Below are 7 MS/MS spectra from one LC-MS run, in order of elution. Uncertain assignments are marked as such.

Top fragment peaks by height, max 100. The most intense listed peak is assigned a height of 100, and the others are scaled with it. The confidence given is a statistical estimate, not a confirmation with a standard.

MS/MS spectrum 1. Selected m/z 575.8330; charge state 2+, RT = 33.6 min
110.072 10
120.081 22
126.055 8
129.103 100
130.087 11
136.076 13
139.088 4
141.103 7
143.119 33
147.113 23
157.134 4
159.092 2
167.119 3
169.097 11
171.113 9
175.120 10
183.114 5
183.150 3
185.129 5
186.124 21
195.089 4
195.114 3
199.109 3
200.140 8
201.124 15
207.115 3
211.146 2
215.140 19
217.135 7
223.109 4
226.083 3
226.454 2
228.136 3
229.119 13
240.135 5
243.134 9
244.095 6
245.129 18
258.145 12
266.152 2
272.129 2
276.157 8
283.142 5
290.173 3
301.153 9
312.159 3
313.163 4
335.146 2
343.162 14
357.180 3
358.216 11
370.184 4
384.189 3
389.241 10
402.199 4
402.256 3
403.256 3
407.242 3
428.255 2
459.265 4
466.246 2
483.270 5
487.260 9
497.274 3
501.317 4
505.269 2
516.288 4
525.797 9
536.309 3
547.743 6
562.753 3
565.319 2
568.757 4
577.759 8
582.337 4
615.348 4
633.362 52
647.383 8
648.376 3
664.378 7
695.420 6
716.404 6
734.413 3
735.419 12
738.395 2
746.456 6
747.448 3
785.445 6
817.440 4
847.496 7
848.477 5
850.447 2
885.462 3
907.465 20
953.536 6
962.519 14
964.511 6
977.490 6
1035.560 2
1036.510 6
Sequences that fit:
* GKDTIPFLEK with an M+3 precursor - highly likely
Theoretical neutral mass: 1146.6285 Da; Explained intensity: 43%; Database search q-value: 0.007; Precursor neutral mass: 1149.651 Da (M+3 peak)
Assigned peaks: y1-H2O = 129.103, y5 = 633.362, y1 = 147.113, imm(F) = 120.081, b2 = 186.124, y8 = 962.519, b5²⁺ = 258.145, y1-NH3 = 130.087, internal-IPF = 358.216, b2-NH3 = 169.097, y3 = 389.241, b3 = 301.153, internal-PFLE = 487.260, y2 = 276.157, y7 = 847.496, b3-H2O = 283.142, y5-H2O = 615.348, b4 = 402.199, internal-TIPF = 459.265, b4-H2O = 384.189, y4 = 536.309, b5-H2O = 497.274, precursor-H2O²⁺ = 565.319

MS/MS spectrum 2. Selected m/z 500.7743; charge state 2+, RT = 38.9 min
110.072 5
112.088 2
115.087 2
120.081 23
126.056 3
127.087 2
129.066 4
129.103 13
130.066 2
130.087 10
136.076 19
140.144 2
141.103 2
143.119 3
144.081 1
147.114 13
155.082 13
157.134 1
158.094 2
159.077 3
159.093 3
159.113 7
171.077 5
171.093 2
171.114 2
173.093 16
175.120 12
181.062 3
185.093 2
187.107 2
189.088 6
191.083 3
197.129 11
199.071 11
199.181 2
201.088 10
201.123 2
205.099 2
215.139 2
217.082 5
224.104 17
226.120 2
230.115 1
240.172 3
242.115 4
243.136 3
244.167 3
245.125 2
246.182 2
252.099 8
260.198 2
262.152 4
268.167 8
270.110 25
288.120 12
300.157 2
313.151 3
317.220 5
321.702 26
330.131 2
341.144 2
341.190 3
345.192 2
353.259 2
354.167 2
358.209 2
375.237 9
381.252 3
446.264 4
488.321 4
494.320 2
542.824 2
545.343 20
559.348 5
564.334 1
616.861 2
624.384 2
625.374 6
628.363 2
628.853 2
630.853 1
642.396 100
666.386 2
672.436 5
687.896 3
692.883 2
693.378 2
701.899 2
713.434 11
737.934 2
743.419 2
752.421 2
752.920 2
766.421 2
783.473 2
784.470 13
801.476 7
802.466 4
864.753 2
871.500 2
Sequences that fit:
* ESAAPGIISR - almost certain
Theoretical neutral mass: 999.5349 Da; Explained intensity: 52%; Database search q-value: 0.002; Precursor neutral mass: 999.534 Da
Assigned peaks: y6 = 642.396, y6²⁺ = 321.702, b3-H2O = 270.110, y5 = 545.343, internal-PG = 155.082, y8 = 784.470, y1 = 175.120, b3 = 288.120, y7 = 713.434, b2-H2O = 199.071, y3 = 375.237, internal-PGI = 268.167, y6-NH3 = 625.374, a2 = 189.088, b2 = 217.082, y2 = 262.152, y4 = 488.321, internal-SA = 159.077, internal-PGII = 381.252, internal-GI-CO = 143.119, y6-H2O = 624.384, internal-PG-CO = 127.087, y9 = 871.500, internal-GI = 171.114, imm(R-NH3) = 112.088, b4-H2O = 341.144, y3-NH3 = 358.209, y2-NH3 = 245.125, internal-IS = 201.123, y1-NH3 = 158.094, internal-APG = 226.120, internal-SAA = 230.115

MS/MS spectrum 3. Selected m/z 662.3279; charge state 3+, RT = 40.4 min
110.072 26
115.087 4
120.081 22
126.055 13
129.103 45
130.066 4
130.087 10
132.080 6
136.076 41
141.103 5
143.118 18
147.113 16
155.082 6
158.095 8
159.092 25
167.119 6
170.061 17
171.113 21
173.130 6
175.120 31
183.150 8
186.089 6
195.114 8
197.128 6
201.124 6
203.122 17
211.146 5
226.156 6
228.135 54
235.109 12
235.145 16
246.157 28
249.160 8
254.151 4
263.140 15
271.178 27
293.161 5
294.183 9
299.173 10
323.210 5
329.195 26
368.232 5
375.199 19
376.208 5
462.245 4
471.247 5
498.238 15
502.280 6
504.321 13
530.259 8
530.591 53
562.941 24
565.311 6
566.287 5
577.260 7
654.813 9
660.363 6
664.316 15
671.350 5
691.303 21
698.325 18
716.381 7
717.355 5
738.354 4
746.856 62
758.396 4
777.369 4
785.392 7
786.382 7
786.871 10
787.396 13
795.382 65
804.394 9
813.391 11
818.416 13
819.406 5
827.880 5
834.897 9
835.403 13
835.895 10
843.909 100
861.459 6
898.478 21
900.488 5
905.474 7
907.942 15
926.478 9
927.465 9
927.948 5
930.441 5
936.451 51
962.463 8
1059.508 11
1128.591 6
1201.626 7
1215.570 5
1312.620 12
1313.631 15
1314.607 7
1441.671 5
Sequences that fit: none found
Precursor neutral mass: 1983.962 Da

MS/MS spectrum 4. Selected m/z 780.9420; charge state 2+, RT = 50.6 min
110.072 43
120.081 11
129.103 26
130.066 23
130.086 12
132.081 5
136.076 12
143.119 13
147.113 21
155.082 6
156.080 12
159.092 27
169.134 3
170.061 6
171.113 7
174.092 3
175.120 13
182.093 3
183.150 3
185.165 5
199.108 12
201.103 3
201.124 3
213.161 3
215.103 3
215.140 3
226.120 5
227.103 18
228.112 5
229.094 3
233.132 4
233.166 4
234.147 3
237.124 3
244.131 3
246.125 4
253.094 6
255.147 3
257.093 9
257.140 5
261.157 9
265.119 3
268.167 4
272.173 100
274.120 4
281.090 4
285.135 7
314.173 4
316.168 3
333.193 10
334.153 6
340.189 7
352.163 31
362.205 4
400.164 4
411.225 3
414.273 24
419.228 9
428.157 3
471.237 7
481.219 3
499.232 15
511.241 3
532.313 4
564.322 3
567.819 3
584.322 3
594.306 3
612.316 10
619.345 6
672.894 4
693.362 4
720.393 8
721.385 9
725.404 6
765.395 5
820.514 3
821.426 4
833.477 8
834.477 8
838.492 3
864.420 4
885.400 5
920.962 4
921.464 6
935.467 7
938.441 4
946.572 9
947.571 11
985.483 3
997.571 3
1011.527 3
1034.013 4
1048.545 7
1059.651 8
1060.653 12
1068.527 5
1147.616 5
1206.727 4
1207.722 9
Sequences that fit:
* VDHFILLTSLGTNK with an M+3 precursor - almost certain
Theoretical neutral mass: 1556.8562 Da; Explained intensity: 40%; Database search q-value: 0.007; Precursor neutral mass: 1559.869 Da (M+3 peak)
Assigned peaks: imm(H) = 110.072, b3 = 352.163, y1-H2O = 129.103, y1 = 147.113, b4 = 499.232, y1-NH3 = 130.086, y10 M+1 = 1060.653, y9 M+1 = 947.571, imm(F) = 120.081, b5 = 612.316, y13-NH3²⁺ = 721.385, y4 = 419.228, y9 = 946.572, y11 M+1 = 1207.722, y2 = 261.157, y7 = 720.393, y8 M+1 = 834.477, y10 = 1059.651, y8 = 833.477, a4 = 471.237, b6 = 725.404, b3-H2O = 334.153, y6 = 619.345, y5 = 532.313, internal-DHF = 400.164, y11 = 1206.727, y3 = 362.205, y2-NH3 = 244.131, a5 = 584.322, b2 = 215.103, b7 = 838.492, b4-H2O = 481.219, b5-H2O = 594.306

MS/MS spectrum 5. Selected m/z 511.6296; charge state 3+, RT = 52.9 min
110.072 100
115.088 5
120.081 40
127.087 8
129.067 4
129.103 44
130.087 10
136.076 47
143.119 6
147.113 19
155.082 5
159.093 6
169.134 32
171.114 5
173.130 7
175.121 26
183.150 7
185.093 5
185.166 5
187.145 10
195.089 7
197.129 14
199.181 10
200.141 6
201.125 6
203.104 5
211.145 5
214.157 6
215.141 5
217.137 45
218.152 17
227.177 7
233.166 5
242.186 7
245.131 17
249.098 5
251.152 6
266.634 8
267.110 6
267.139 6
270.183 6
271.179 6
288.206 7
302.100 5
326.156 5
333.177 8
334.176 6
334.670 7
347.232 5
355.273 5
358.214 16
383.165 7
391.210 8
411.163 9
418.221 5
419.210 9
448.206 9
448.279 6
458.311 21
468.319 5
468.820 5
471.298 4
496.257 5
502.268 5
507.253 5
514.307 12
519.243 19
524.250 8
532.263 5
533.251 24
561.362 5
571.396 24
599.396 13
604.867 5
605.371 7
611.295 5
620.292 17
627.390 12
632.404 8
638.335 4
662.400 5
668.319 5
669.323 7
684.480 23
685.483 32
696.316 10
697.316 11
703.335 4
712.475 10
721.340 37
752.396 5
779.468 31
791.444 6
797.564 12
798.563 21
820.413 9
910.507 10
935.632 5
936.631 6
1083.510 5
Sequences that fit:
* LKLPFLVTTADDAK with an M+1 precursor - almost certain
Theoretical neutral mass: 1530.8657 Da; Explained intensity: 35%; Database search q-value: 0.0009; Precursor neutral mass: 1531.867 Da (M+1 peak)
Assigned peaks: y1-H2O = 129.103, imm(F) = 120.081, y7 = 721.340, b3-H2O²⁺ = 169.134, a6 M+1 = 685.483, a5 = 571.396, a6 = 684.480, y1 = 147.113, y5 = 519.243, y2 = 218.152, y6 = 620.292, internal-LPF = 358.214, b5 = 599.396, y1-NH3 = 130.087, b6 = 712.475, y4 = 448.206, y8 = 820.413, y3 = 333.177, b2 = 242.186, y2-NH3 = 201.125, y2-H2O = 200.141, b3 = 355.273, internal-ADD = 302.100, y7-H2O = 703.335, internal-LPFL = 471.298

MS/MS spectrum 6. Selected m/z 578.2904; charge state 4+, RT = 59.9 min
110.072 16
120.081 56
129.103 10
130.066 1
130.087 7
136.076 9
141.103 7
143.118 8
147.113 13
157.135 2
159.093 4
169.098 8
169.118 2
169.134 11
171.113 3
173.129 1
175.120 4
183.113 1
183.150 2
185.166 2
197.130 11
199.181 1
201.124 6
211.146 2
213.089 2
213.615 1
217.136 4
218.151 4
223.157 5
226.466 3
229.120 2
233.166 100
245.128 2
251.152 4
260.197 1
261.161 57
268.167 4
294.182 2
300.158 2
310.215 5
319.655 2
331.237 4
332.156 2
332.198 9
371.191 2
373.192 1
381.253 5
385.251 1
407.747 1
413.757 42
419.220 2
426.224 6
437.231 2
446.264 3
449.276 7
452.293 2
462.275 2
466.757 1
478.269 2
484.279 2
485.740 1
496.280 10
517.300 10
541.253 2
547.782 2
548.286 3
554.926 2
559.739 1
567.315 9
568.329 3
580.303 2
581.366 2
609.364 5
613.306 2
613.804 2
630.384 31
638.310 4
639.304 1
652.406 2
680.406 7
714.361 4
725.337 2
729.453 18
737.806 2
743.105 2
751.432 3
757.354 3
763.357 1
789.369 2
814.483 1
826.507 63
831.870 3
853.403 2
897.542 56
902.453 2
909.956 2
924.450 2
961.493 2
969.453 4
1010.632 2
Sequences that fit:
* HLWPLFHYMLPFSPDHGGR with an M+3 precursor - highly likely
Theoretical neutral mass: 2306.1207 Da; Explained intensity: 18%; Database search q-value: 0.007; Precursor neutral mass: 2309.132 Da (M+3 peak)
Assigned peaks: imm(F) = 120.081, imm(H) = 110.072, imm(Y) = 136.076, y4 = 426.224, a2 = 223.157, imm(W) = 159.093, y9 = 969.453, y6 = 638.310, y1 = 175.120, b2 = 251.152, y13²⁺ = 757.354, b8²⁺ M+1 = 548.286, y7 = 725.337, b9²⁺ M+1 = 613.804, y5 = 541.253, b9²⁺ = 613.306, y6²⁺ = 319.655, b8²⁺ = 547.782, b3-H2O = 419.220, b3 = 437.231, y4²⁺ = 213.615

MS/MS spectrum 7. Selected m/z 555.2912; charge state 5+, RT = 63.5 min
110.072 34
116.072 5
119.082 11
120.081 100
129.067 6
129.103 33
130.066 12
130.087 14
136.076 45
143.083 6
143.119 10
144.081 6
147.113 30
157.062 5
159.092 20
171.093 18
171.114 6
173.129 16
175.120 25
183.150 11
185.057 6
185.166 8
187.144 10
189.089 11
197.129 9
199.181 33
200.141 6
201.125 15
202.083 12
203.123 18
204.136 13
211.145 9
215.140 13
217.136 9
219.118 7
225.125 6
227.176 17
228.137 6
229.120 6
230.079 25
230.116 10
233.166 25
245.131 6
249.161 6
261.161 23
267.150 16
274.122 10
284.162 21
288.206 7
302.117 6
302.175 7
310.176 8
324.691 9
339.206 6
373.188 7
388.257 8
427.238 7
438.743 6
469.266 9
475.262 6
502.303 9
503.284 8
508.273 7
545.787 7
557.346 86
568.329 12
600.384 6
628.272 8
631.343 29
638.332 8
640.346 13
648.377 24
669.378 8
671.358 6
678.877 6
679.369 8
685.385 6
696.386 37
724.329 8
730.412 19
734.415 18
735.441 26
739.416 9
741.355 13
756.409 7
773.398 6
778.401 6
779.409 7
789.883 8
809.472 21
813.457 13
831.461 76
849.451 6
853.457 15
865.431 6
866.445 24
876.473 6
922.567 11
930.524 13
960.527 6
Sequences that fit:
* LLTQFLEHLVSEGSQDVHVHN[+0.9840]ALGK - highly likely
Theoretical neutral mass: 2771.4242 Da; Explained intensity: 23%; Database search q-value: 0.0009; Precursor neutral mass: 2771.420 Da
Assigned peaks: imm(F) = 120.081, imm(H) = 110.072, y1-H2O = 129.103, a2 = 199.181, y1 = 147.113, b2 = 227.176, y1-NH3 = 130.087, y6 = 640.346, y2 = 204.136, y7 = 739.416, y15²⁺ = 789.883, y4 = 388.257, y5 = 503.284, y10²⁺ = 545.787, y8²⁺ = 438.743, y8 = 876.473

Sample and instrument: Proteolytic enzyme: trypsin. The peptide ions were fragmented by HCD.